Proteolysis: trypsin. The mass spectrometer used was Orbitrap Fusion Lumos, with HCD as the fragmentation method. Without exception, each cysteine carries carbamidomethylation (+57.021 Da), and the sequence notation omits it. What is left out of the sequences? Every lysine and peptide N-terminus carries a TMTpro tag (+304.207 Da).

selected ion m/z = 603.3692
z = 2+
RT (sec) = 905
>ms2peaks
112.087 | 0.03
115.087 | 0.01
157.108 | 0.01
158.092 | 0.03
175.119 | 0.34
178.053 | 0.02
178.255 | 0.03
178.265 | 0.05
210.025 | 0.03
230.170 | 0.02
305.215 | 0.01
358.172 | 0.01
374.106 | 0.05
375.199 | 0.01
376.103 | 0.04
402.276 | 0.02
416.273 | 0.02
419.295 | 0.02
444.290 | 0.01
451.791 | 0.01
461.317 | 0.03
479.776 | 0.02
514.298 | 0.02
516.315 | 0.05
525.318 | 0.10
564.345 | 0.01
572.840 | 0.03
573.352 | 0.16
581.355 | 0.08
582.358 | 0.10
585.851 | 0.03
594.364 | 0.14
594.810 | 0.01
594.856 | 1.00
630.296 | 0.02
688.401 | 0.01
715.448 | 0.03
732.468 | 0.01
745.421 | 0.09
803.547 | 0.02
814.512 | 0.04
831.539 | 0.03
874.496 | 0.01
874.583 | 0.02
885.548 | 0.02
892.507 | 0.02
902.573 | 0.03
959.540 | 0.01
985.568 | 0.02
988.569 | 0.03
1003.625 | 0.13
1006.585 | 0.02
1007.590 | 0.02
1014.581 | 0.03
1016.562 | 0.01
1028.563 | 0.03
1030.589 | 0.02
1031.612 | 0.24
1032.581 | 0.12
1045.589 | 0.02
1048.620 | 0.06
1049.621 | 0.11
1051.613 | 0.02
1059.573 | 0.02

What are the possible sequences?
RGTLVAER
P(correct): 99%
Lower-ranked matches: none

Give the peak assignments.
y1 at 175.119, y3 at 375.199, y6 at 688.401, y7 at 745.421, b1 at 461.317, b4 at 732.468, b5 at 831.539, b5++ at 416.273, b6 at 902.573, b6++ at 451.791, b7 at 1031.612, b7++ at 516.315, y1-H2O at 157.108, y1-NH3 at 158.092, y3-NH3 at 358.172, b4-NH3 at 715.448, b5-NH3 at 814.512, b6-NH3 at 885.548, b7-NH3 at 1014.581, a5 at 803.547, a6 at 874.583, a7 at 1003.625, precursor-H2O++ at 594.364, precursor-NH3++ at 594.856, imm R-NH3 at 112.087, tag ion at 305.215